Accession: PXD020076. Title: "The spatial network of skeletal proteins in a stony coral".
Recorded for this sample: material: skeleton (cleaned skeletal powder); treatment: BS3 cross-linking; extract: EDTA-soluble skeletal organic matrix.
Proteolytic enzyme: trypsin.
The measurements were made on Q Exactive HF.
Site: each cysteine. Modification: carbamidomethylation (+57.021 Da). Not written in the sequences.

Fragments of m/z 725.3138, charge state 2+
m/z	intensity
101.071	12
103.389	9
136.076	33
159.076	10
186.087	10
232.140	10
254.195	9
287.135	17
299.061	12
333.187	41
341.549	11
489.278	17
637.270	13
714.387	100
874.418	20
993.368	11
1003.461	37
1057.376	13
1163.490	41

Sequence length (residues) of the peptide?
13 residues in total.

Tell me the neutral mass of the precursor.
1448.613 Da [(m/z − 1.00728) × 2].

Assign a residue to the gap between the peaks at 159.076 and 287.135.
Observed 128.059, residue mass 128.059, matched to glutamine (Q).

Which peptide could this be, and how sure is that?
TGQCECPQGVTGR
Confidence: 0.99

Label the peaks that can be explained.
232.140	y2 +GR
333.187	y3 +T
489.278	y5 +GV
714.387	y7 +PQ
874.418	y8 +C
1003.461	y9 +E
1163.490	y10 +C
159.076	b2 +TG
287.135	b3 +Q
637.270	y11-H2O 2+
186.087	internal-GQ
101.071	imm Q